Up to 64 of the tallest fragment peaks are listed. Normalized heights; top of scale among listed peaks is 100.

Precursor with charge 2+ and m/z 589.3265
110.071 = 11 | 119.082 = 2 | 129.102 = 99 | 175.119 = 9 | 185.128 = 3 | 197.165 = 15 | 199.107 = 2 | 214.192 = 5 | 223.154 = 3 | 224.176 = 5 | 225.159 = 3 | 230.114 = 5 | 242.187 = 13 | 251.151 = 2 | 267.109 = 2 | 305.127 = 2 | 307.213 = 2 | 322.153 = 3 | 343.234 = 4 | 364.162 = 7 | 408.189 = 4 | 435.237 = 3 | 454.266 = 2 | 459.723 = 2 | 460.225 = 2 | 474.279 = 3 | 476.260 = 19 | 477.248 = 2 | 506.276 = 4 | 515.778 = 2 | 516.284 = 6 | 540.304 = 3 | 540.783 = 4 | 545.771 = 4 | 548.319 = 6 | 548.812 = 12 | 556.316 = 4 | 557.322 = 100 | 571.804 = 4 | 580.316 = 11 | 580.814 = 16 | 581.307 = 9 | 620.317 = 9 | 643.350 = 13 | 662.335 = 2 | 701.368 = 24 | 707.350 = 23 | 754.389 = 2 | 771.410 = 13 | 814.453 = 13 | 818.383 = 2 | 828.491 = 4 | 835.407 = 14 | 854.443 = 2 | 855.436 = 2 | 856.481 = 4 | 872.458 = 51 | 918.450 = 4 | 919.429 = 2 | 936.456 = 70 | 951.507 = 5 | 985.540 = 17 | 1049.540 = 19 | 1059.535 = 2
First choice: KITQSNAIM[Oxidation]R, high, 99%
Modifications: oxidation on M9 | Chemical formula: C48H88N16O16S | Calculated monoisotopic mass: 1176.6285 Da | Error: +8.4 ppm | Explained intensity: 60% | Bond coverage: 9 of 9 | Neutral mass: 1176.638 Da
Explained peaks: 175.119 -> y1, 214.192 -> a2, 224.176 -> b2-H2O, 225.159 -> b2-NH3, 242.187 -> b2, 305.127 -> y2-NH3, 322.153 -> y2, 343.234 -> b3, 435.237 -> y3, 454.266 -> b4-NH3, 459.723 -> y8-H2O²⁺, 460.225 -> y8-H2O²⁺ isotope, 506.276 -> y4, 556.316 -> y5-CH4SO, 557.322 -> precursor-CH4SO²⁺, 580.316 -> precursor-H2O²⁺, 580.814 -> precursor-NH3²⁺, 620.317 -> y5, 643.350 -> y6-CH4SO, 707.350 -> y6, 771.410 -> y7-CH4SO, 818.383 -> y7-NH3, 828.491 -> a8, 835.407 -> y7, 856.481 -> b8, 872.458 -> y8-CH4SO, 918.450 -> y8-H2O, 919.429 -> y8-NH3, 936.456 -> y8, 985.540 -> y9-CH4SO, 1049.540 -> y9

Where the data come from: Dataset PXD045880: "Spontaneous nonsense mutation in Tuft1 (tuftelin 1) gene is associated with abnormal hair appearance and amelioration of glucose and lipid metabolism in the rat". The sample under study is from Rattus norvegicus. Conditions of this sample: strain: BXH6 recombinant inbred; material: liver; genotype: Tuft1 nonsense mutant. The protease used was trypsin. Fragmentation by HCD; spectra measured on Orbitrap Exploris 480.